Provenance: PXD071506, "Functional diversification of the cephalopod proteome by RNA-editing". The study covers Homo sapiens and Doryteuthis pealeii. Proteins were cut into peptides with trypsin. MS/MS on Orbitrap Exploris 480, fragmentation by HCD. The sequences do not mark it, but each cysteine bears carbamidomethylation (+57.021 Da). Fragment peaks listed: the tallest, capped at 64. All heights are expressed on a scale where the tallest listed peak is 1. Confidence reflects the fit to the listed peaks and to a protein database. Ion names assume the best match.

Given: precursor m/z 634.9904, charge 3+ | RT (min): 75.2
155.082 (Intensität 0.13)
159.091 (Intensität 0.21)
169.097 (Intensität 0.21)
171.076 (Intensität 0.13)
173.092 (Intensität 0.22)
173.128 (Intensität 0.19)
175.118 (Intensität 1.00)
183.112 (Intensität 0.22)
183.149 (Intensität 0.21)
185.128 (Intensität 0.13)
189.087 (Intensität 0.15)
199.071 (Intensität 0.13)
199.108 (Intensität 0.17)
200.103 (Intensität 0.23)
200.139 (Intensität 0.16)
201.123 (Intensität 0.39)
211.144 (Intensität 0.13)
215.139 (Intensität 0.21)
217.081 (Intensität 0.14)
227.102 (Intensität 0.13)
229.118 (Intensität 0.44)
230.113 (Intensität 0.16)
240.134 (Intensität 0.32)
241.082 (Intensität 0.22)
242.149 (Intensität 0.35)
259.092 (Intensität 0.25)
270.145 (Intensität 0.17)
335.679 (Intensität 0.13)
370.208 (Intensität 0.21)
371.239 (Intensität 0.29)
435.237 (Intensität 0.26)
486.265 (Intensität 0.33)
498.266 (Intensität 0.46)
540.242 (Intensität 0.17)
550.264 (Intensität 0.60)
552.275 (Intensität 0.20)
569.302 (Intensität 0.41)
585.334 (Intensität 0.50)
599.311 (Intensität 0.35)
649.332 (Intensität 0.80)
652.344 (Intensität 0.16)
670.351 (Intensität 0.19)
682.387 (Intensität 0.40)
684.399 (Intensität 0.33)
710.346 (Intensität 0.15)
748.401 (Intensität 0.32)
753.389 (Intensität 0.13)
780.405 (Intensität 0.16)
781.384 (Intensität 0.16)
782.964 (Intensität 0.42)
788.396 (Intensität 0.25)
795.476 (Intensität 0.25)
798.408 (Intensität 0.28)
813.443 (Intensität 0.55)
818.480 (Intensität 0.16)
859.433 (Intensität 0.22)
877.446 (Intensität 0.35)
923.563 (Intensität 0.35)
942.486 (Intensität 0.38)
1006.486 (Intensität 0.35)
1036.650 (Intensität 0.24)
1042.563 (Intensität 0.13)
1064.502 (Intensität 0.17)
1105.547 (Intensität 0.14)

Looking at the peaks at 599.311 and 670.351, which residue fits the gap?
The match is alanine (A): gap 71.040, residue mass 71.037.

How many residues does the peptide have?
The peptide has 16 residues.

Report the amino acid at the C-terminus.
Arginine, written R.

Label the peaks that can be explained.
y1 175.118; y5 649.332; y4 550.264; y7-CH4SO 813.443; y5-CH4SO 585.334; y8-CH4SO 942.486; b2 242.149; y8 1006.486; b5 599.311; y7 877.446; y6-CH4SO 684.399; y4-CH4SO 486.265; y6 748.401; y3-CH4SO 371.239; b7 798.408; y3 435.237; y7-H2O 859.433; b3 370.208; b6 670.351; b7-H2O 780.405; b7-NH3 781.384; b6-H2O 652.344; y9 1105.547

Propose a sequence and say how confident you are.
LQQTQAQVEEVVDIM[Oxidation]R
Probability: 99%

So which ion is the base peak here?
m/z 175.118 is y1: the last residue (R), charge 1+.

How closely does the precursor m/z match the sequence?
Theory gives m/z 634.9912; the error is then -1.2 ppm.

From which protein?
Synaptobrevin (P47194, Doryteuthis pealeii), residues 41 to 56.